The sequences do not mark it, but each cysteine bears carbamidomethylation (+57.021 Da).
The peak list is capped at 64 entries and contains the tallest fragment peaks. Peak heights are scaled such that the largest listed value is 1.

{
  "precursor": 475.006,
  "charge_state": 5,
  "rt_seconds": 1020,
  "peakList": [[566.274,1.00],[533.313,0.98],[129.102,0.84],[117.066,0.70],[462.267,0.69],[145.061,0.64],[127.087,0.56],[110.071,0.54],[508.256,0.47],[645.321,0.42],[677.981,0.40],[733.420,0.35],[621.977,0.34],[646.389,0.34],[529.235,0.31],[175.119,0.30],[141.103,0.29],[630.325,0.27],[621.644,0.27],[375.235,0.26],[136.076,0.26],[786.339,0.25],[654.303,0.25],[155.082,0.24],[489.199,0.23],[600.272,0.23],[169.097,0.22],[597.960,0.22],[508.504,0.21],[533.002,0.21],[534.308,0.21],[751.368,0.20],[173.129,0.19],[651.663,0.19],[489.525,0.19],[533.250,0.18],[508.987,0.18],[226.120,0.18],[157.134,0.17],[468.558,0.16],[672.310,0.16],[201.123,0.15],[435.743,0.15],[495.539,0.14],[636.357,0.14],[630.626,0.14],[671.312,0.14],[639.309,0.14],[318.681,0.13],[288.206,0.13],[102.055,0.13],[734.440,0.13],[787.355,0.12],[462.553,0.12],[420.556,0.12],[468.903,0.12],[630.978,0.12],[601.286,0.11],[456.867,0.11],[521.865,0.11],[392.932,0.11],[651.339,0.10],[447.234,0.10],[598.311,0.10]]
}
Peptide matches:
1. SGPAAS[+79.9663]EHS[+79.9663]HRSHHSLASSLR (35%)
2. SGPAAS[+79.9663]EHSHRS[+79.9663]HHSLASSLR (25%)
3. SGPAASEHS[+79.9663]HRS[+79.9663]HHSLASSLR (20%)
Same sequence; the site is what is uncertain.
Protein's organism: Homo sapiens
Assigned peaks (first sequence):
y1 175.119
y2 288.206
y3 375.235
y4 462.267
y6 646.389
y7 733.420
y8^2 435.743
b2 145.061
a2 117.066
int GPA 226.120
immonium E 102.055
immonium H 110.071

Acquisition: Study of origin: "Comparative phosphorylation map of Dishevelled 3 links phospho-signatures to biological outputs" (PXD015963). The sample originates from Homo sapiens. Recorded for this sample: strain: HEK293T; material: cells, anti-FLAG immunoprecipitate (DVL3 gel band); genotype: FLAG-DVL3 overexpression; treatment: PLK1 co-expression; extract: TiO2 phosphopeptide enrichment. Protease: trypsin. Spectra from LTQ Orbitrap Elite, fragmentation method HCD.